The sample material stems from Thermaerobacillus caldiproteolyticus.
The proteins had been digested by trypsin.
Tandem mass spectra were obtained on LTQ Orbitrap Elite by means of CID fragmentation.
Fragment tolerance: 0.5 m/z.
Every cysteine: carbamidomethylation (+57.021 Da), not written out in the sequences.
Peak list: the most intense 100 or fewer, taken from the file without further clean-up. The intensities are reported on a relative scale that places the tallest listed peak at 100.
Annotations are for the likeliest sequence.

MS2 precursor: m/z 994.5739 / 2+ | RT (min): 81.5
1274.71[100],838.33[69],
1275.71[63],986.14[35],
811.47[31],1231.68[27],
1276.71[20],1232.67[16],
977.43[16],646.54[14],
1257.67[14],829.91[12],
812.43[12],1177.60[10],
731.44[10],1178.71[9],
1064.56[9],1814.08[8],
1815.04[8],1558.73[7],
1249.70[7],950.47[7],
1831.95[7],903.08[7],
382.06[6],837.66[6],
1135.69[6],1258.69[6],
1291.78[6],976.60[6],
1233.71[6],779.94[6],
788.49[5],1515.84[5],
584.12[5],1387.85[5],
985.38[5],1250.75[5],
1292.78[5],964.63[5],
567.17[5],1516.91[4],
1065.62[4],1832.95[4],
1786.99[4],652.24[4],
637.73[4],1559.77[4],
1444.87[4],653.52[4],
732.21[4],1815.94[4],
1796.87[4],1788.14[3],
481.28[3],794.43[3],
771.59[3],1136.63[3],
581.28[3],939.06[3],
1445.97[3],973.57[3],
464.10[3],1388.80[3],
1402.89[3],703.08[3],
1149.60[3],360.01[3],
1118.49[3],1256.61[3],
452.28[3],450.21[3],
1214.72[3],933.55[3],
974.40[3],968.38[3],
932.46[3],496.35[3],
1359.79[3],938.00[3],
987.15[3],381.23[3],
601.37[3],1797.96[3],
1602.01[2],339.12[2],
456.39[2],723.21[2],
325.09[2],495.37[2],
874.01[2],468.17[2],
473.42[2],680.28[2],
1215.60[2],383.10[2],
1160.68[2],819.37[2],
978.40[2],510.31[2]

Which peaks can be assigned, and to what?
473.42: y4
601.37: y5 +Q
811.47: y7 +PL
1291.78: y11
646.54: y11^2
731.44: y13^2 +GI
838.33: y15^2 +VN
1177.60: b11
1274.71: b12 +P
1515.84: b14 +LQ
1814.08: b17 +IGQ
950.47: y8-17
1064.56: y9-17
1444.87: y13-17
1786.99: y16-17
510.31: b5-17
567.17: b6-17
680.28: b7-17
1160.68: b11-17
1256.61: b12-18
1257.67: b12-17
812.43: y7+i
1065.62: y9-17+i
1178.71: b11+i
1258.69: b12-17+i
1275.71: b12+i
1292.78: y11+i
1445.97: y13-17+i
1516.91: b14+i
1788.14: y16-17+i
1815.04: b17+i

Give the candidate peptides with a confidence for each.
1. LAEVNGIPLNRPLQIGQR [99%]